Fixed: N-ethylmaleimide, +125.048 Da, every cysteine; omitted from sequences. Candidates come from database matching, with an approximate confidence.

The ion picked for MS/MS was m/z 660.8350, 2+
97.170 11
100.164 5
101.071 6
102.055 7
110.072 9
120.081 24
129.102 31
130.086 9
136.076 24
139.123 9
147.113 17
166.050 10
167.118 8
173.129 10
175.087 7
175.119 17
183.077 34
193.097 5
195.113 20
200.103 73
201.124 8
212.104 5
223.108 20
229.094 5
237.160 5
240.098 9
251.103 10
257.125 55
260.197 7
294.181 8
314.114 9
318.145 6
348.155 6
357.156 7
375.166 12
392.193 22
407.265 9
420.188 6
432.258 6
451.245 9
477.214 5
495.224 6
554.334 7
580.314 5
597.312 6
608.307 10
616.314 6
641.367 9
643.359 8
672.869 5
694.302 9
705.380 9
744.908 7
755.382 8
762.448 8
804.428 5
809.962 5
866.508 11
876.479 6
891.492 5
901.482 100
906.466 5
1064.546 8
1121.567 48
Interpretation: AQGYPYSFLFK
Match probability: 0.99
Could also be: none
Share of listed intensity explained: 68% | From protein: GH11935p (Ostgamma, Q8SY53) | Measured neutral mass: 1319.655 Da | Residues the ladder does not order: A1-Q2
Identified fragments: 147.11 -> y1; 294.18 -> y2; 407.27 -> y3; 554.33 -> y4; 641.37 -> y5; 804.43 -> y6; 901.48 -> y7; 451.25 -> y7 2+; 1064.55 -> y8; 1121.57 -> y9; 200.10 -> b2; 257.13 -> b3; 420.19 -> b4; 129.10 -> y1-H2O; 130.09 -> y1-NH3; 616.31 -> y10-H2O 2+; 183.08 -> b2-NH3; 240.10 -> b3-NH3; 392.19 -> a4; 223.11 -> int. YS-CO; 251.10 -> int. YS; 318.15 -> int. GYP; 348.16 -> int. PYS; 495.22 -> int. PYSF; 608.31 -> int. PYSFL; 755.38 -> int. PYSFLF; 101.07 -> Q immonium; 120.08 -> F immonium; 136.08 -> Y immonium

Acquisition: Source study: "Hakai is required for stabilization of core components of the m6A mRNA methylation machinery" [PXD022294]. Sample source (organism): Drosophila melanogaster. Sample details: strain: S2R+; material: cells; genotype: control knockdown (lacZ dsRNA). Enzyme: trypsin. Acquired on Q Exactive Plus with HCD.